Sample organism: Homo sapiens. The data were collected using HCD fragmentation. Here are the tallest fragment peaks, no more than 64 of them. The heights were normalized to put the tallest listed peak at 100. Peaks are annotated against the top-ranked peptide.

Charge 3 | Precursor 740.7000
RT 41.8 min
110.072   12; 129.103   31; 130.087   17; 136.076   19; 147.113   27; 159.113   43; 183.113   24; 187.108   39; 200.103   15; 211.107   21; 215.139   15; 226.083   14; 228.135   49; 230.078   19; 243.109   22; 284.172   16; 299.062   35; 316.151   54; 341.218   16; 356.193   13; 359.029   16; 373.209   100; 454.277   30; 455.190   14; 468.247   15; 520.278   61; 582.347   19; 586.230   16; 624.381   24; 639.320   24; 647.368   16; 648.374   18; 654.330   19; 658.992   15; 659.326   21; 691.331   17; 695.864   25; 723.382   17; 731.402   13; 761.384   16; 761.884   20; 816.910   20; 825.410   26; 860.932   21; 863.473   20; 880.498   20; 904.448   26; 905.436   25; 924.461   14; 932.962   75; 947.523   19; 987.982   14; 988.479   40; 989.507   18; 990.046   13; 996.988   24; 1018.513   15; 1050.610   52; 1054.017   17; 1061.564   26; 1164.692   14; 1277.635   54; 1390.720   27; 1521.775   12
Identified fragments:
  147.113 y1
  373.209 y3
  187.108 y3++
  520.278 y4
  648.374 y5
  947.523 y8
  1061.564 y9
  1277.635 y11
  639.320 y11++
  1390.720 y12
  695.864 y12++
  1521.775 y13
  761.384 y13++
  825.410 y14++
  860.932 y15++
  904.448 y16++
  932.962 y17++
  996.988 y18++
  1054.017 y19++
  228.135 b2
  356.193 b3
  924.461 b17++
  129.103 y1-H2O
  130.087 y1-NH3
  816.910 y14-NH3++
  987.982 y18-H2O++
  988.479 y18-NH3++
  211.107 b2-NH3
  200.103 internal AQ
  243.109 internal NQ
  761.884 y13++ M+1
Likeliest peptide: INQGSAQMLSENGELKFPEK (99%)
Elemental formula: C95H154N26O33S; Theoretical neutral mass: 2219.0892 Da; Precursor error: -5.0 ppm; Cleavages seen: 15 of 19; From protein: Ataxin-1 (ATXN1, P54253); Location: 730-749; Measured neutral mass: 2219.078 Da
Another precursor seems to contribute: SVELGLQQGIGLHK, 2+, precursor 739.92. Ions: y2 284.172, b3 316.151, y4 454.277, y6 624.381, y8 880.498, y10 1050.610